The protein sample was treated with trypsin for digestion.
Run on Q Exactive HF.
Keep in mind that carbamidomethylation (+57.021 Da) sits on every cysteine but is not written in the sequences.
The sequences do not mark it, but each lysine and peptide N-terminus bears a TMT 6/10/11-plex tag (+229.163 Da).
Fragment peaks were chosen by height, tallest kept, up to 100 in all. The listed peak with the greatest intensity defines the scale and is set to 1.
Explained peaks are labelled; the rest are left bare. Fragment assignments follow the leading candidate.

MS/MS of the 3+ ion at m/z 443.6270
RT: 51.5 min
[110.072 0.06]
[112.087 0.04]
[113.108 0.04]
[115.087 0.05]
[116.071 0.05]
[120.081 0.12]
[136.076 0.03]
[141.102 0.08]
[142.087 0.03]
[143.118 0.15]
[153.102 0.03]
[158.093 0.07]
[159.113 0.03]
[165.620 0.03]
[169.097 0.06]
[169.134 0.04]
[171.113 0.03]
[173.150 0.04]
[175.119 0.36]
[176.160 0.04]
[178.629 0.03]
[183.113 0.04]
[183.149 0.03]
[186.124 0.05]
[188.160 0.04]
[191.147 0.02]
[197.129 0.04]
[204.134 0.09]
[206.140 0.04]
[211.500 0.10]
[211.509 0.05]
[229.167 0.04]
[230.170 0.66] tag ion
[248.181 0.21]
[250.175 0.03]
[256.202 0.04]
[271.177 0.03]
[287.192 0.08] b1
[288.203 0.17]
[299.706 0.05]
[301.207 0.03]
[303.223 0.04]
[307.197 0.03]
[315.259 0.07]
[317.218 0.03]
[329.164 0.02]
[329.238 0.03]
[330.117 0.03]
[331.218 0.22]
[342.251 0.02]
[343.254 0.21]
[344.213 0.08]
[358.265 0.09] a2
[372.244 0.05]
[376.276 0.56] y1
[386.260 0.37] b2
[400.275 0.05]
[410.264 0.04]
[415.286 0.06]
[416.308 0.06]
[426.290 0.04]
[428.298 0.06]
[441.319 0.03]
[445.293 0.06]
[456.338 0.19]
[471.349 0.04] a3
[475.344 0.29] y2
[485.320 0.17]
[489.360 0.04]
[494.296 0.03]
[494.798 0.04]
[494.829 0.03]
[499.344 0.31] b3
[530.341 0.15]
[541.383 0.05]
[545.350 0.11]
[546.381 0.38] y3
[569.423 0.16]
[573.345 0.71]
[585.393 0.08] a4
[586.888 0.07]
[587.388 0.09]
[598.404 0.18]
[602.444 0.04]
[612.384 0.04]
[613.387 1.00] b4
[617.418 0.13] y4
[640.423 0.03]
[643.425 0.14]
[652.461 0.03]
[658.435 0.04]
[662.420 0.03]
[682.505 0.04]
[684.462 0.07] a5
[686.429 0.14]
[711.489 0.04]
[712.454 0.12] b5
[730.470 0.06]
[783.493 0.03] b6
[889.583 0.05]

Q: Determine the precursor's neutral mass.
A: Take the m/z, subtract 1.00728, multiply what remains by 3, and you get 1327.859 Da.

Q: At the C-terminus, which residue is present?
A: Residue: lysine (K).

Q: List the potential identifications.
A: GVLNVAAVK
ID confidence: secure, 99%